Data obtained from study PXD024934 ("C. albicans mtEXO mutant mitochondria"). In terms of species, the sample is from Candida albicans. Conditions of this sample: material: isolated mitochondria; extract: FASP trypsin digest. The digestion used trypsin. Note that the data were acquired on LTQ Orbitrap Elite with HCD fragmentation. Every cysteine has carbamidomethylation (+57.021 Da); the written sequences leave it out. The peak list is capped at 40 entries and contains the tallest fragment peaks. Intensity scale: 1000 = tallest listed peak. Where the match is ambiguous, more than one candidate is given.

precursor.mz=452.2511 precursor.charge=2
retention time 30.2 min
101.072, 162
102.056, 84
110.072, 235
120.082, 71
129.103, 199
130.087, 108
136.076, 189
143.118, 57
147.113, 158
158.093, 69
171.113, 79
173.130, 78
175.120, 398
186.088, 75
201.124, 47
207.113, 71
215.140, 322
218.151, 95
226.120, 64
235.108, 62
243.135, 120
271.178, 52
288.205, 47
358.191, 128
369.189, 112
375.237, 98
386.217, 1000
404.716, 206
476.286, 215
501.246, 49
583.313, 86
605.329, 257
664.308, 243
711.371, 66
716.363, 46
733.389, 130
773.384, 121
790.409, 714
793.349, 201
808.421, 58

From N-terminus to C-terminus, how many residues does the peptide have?
It contains 8 residues.

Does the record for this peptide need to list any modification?
No modifications to list.

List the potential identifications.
{"IGQETSLR": "high"}

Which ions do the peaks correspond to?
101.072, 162 immonium Q
102.056, 84 immonium E
110.072, 235 ?
120.082, 71 ?
129.103, 199 ?
130.087, 108 ?
136.076, 189 ?
143.118, 57 a2
147.113, 158 ?
158.093, 69 y1-NH3
171.113, 79 b2
173.130, 78 ?
175.120, 398 y1
186.088, 75 ?
201.124, 47 ?
207.113, 71 ?
215.140, 322 ?
218.151, 95 ?
226.120, 64 ?
235.108, 62 ?
243.135, 120 ?
271.178, 52 a3
288.205, 47 y2
358.191, 128 y6-H2O++
369.189, 112 ?
375.237, 98 y3
386.217, 1000 ?
404.716, 206 ?
476.286, 215 y4
501.246, 49 ?
583.313, 86 ?
605.329, 257 y5
664.308, 243 ?
711.371, 66 b7-H2O
716.363, 46 y6-NH3
733.389, 130 y6
773.384, 121 y7-NH3
790.409, 714 y7
793.349, 201 ?
808.421, 58 ?

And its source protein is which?
RuvB-like helicase 2 (RVB2, Q5AGZ9), residues 394 to 401.

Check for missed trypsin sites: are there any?
Zero missed sites.

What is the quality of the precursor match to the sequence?
The deviation from the calculated m/z of 452.2483 is +6.1 ppm.

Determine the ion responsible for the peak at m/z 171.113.
The peak at m/z 171.113 comes from b2, that is, the first 2 residues (IG), charge 1+.